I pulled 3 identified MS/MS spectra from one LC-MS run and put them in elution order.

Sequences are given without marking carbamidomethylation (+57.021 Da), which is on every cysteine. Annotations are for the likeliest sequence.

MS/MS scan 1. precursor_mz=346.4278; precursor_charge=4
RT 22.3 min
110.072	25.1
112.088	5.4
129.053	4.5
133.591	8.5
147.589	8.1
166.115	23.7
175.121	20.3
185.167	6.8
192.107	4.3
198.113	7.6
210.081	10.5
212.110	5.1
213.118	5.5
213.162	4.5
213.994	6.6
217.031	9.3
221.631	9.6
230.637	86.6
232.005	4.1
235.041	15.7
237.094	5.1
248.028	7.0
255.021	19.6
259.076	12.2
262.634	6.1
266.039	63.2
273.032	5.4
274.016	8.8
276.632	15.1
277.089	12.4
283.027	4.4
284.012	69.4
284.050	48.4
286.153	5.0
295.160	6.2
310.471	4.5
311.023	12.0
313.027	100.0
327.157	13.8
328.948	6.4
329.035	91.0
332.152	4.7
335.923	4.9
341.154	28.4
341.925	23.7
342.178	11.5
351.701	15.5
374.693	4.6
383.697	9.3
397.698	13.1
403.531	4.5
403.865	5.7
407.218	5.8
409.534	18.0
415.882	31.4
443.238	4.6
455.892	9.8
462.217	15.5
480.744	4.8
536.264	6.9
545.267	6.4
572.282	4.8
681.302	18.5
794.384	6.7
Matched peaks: 175.12 = y1, 166.12 = y2 2+, 230.64 = y3 2+, 295.16 = y4 2+, 351.70 = y5 2+, 480.74 = y7 2+, 545.27 = y8 2+, 415.88 = y9 3+, 147.59 = b2 2+, 212.11 = b3 2+, 276.63 = b4 2+, 681.30 = b5, 341.15 = b5 2+, 794.38 = b6, 397.70 = b6 2+, 462.22 = b7 2+, 403.53 = b9 3+, 443.24 = y3-NH3, 221.63 = y3-H2O 2+, 572.28 = y4-NH3, 286.15 = y4-H2O 2+, 407.22 = y6-H2O 2+, 536.26 = y8-H2O 2+, 332.15 = b5-H2O 2+, 341.93 = parent-H2O 4+, 110.07 = immonium H, 112.09 = immonium R-NH3, 342.18 = parent-H2O 4+ 13C, 403.87 = b9 3+ 13C
Interpretation: HREEELEERR
Probability: 99%
Modified residues: none; Calculated mass: 1381.6698 Da; Precursor error: +8.8 ppm; Matched intensity: 40%

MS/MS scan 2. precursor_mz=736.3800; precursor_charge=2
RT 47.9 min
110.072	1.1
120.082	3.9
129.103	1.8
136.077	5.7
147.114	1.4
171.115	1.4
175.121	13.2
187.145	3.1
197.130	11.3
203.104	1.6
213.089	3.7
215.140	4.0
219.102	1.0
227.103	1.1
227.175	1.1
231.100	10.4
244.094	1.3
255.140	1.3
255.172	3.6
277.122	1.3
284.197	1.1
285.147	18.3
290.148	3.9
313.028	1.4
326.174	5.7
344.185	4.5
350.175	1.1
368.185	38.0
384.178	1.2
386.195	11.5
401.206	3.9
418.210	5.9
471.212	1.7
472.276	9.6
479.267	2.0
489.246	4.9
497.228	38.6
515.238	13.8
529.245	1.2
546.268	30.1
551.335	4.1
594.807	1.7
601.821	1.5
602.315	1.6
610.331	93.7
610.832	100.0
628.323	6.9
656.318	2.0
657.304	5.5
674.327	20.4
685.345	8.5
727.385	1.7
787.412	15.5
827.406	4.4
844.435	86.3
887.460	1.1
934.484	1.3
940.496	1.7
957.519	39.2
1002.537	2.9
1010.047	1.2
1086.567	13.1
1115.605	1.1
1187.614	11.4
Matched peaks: 175.12 = y1, 290.15 = y2, 418.21 = y3, 489.25 = y4, 546.27 = y5, 674.33 = y6, 787.41 = y7, 844.44 = y8, 957.52 = y9, 479.27 = y9 2+, 1086.57 = y10, 1187.61 = y11, 285.15 = b2, 386.20 = b3, 515.24 = b4, 628.32 = b5, 685.35 = b6, 529.25 = y5-NH3, 656.32 = y6-H2O, 657.30 = y6-NH3, 827.41 = y8-NH3, 940.50 = y9-NH3, 368.19 = b3-H2O, 497.23 = b4-H2O, 171.12 = int(IG), 187.15 = int(IT-CO), 197.13 = int(IT-H2O), 203.10 = int(TE-CO), 213.09 = int(TE-H2O), 215.14 = int(IT), 231.10 = int(TE), 244.09 = int(QD), 284.20 = int(IGL), 326.17 = int(ITE-H2O), 344.19 = int(ITE), 401.21 = int(TEIG)
Interpretation: (ac)-EITEIGLQGAQDR
Probability: 99%
Modified residues: acetylation on the N-terminus; Calculated mass: 1470.7314 Da; Precursor error: +9.5 ppm; Matched intensity: 64%

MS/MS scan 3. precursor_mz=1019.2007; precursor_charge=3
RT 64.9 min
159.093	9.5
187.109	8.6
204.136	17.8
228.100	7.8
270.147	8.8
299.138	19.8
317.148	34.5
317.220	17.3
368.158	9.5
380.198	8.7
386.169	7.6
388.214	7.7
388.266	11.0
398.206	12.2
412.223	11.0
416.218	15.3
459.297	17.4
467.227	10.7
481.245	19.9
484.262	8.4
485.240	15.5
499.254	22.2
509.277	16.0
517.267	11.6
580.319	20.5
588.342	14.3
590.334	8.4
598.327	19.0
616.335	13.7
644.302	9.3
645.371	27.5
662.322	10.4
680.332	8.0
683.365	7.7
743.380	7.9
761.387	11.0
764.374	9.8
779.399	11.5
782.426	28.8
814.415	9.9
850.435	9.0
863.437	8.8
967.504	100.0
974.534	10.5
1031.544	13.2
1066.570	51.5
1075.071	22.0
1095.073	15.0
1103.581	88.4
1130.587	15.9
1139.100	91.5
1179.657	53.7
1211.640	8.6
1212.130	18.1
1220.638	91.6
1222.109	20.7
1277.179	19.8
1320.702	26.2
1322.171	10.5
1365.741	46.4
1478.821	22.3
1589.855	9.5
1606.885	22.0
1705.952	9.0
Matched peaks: 204.14 = y2, 317.22 = y3, 459.30 = y5, 588.34 = y6, 782.43 = y8, 967.50 = y10, 484.26 = y10 2+, 1066.57 = y11, 1179.66 = y12, 590.33 = y12 2+, 1365.74 = y13, 683.37 = y13 2+, 1478.82 = y14, 1606.89 = y15, 1705.95 = y16, 974.53 = y18 2+, 1031.54 = y19 2+, 1075.07 = y20 2+, 1103.58 = y21 2+, 1139.10 = y22 2+, 1220.64 = y23 2+, 1277.18 = y24 2+, 1320.70 = y25 2+, 187.11 = b2, 416.22 = b5, 616.34 = b7, 779.40 = b8, 850.44 = b9, 1589.86 = y15-NH3, 1095.07 = y21-NH3 2+, 1130.59 = y22-NH3 2+, 1211.64 = y23-H2O 2+, 1212.13 = y23-NH3 2+, 270.15 = b3-H2O, 398.21 = b5-H2O, 485.24 = b6-H2O, 598.33 = b7-H2O, 761.39 = b8-H2O, 317.15 = int(STGA), 159.09 = immonium W
Interpretation: VSTGASLYAGSNNQVQLWLVGQHGEAALGK
Probability: 99%
Modified residues: none; Calculated mass: 3054.5523 Da; Precursor error: +9.1 ppm; Matched intensity: 77%

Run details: Source species: Homo sapiens. The protease used was trypsin. Note that fragmentation was by HCD.